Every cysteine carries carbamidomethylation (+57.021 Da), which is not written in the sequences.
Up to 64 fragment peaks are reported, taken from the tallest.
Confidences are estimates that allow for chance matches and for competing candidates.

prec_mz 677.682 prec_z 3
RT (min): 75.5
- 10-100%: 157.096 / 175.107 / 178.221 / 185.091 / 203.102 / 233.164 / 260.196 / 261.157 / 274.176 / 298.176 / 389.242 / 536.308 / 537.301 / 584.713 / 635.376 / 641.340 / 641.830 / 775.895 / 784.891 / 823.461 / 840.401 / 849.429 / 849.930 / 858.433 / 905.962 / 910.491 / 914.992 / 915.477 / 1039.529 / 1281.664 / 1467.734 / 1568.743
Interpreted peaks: 260.196 [y2 +LK], 389.242 [y3 +E], 536.308 [y4 +F], 635.376 [y5 +V], 823.461 [y7 +ST], 910.491 [y8 +S], 1039.529 [y9 +E], 1281.664 [y10 +K(+114.04)], 641.340 [y10++], 1467.734 [y12 +DA], 784.891 [y13++ +T], 858.433 [y14++ +F], 203.102 [b2 +TT], 775.895 [y13-H2O++], 849.429 [y14-H2O++], 905.962 [y15-H2O++], 185.091 [b2-H2O], 298.176 [b3-H2O], 175.107 [a2], 849.930 [y14-H2O++ iso1]
Proposed sequence: TTIFTDAK(+114.04)ESSTVFELK [0.99]
PTMs: a diglycine remnant of ubiquitin on K8; Molecular formula: C90H143N21O32; Calculated mass: 2030.0208 Da; Explained intensity: 72%; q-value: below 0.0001; Observed mass: 2030.024 Da

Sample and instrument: The sample derives from Homo sapiens. Experimental condition: strain: HEK293T; material: cells; genotype: mysterin ATPase mutant (K2426A/K2775A) overexpression; extract: K-ε-GG ubiquitin remnant peptide enrichment. Enzymatic digestion was performed using trypsin. Peptides were fragmented with HCD and the spectra were recorded on Orbitrap Fusion Lumos.